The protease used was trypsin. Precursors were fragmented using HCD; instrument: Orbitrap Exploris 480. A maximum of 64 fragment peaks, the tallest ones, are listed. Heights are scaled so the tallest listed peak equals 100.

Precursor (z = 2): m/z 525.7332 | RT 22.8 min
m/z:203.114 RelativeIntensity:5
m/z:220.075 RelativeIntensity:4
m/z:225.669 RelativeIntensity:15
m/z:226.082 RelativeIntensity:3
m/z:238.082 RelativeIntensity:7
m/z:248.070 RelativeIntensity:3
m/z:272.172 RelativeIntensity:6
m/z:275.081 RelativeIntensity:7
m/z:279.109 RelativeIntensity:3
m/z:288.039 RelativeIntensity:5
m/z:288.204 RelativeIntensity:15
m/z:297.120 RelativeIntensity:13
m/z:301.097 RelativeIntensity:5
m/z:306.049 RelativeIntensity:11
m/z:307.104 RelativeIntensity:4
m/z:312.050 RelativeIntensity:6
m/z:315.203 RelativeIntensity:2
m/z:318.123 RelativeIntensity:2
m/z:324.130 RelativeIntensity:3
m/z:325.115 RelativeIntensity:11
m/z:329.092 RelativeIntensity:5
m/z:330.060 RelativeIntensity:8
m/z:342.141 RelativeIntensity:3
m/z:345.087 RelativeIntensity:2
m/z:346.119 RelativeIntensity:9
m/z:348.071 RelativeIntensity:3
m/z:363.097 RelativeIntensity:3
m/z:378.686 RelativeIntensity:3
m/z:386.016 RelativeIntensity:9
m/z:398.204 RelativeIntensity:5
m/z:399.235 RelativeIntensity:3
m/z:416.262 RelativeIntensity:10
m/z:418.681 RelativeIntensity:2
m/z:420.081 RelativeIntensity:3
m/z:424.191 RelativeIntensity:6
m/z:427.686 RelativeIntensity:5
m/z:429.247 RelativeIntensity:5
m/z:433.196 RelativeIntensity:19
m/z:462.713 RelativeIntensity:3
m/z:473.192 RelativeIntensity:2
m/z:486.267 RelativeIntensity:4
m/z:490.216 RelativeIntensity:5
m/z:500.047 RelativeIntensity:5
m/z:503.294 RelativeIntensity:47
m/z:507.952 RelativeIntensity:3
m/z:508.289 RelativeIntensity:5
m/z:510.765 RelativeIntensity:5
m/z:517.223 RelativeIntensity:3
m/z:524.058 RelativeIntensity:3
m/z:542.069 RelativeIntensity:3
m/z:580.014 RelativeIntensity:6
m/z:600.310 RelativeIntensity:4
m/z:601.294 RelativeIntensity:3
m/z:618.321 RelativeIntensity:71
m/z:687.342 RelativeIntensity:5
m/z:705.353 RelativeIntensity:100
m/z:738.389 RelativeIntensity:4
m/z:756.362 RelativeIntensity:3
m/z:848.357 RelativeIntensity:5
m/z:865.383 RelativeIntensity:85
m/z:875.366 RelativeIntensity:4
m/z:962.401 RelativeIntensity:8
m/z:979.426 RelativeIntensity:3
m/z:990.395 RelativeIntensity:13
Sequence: ANC(+57.02)SDSQLR
Probability correct: 99%
Elemental formula: C39H67N15O17S | Precursor error: -4.0 ppm | Explained intensity: 68% | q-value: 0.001 | Stretches of unproven order: L8-R9
Peak labels: 705.353 is y6, 865.383 is y7, 618.321 is y5, 503.294 is y4, 433.196 is y7 2+, 288.204 is y2, 416.262 is y3, 346.119 is b3, 962.401 is y8-NH3, 275.081 is int NC(+57.02), 424.191 is y7-H2O 2+, 848.357 is y7-NH3, 329.092 is b3-NH3, 687.342 is y6-H2O, 490.216 is y8 2+, 600.310 is y5-H2O, 220.075 is int C(+57.02)S-CO, 486.267 is y4-NH3, 399.235 is y3-NH3, 517.223 is p-NH3 2+, 363.097 is int C(+57.02)SD, 248.070 is int C(+57.02)S, 601.294 is y5-NH3, 979.426 is y8, 345.087 is int C(+57.02)SD-H2O, 318.123 is a3